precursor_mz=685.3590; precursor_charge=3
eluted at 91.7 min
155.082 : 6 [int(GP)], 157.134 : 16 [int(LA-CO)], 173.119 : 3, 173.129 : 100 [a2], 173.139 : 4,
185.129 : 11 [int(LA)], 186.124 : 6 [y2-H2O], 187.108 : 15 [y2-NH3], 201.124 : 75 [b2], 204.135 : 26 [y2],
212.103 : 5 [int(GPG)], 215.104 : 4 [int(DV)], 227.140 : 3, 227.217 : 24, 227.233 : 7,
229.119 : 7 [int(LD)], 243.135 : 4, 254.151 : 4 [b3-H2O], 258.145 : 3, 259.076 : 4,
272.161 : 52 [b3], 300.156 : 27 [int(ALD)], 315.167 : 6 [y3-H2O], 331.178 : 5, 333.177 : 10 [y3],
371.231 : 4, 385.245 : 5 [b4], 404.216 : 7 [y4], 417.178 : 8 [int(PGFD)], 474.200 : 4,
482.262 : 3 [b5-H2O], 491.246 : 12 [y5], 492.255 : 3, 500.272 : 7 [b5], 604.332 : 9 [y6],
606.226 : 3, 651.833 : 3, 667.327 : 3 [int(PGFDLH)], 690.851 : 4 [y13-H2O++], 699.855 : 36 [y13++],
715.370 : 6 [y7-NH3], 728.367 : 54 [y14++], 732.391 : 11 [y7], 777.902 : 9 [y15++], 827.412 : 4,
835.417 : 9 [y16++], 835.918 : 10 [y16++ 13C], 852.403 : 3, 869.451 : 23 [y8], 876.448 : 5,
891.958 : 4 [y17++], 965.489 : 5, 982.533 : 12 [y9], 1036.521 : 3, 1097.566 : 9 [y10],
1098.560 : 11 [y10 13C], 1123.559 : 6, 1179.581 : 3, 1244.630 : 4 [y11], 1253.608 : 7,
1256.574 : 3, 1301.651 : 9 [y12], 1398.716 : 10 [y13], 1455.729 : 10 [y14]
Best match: SLALDVGPGFDLHQLSAEGK (0.99)
Elemental formula: C91H144N24O30
Theoretical neutral mass: 2053.0480 Da
Precursor mass error: +3.5 ppm
Intensity explained: 85%
Backbone bonds with an ion: 17 of 19
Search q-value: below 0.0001
Taxon: Danio rerio
Order not shown by the fragments: S1-L2, G19-K20

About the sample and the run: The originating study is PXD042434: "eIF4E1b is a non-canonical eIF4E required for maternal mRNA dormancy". Sample organism: Danio rerio. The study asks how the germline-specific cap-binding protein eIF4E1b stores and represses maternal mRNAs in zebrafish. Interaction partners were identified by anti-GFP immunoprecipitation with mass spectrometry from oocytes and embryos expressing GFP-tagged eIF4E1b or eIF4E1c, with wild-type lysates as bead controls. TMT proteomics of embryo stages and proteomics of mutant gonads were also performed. Enzyme: trypsin. Acquired with HCD fragmentation.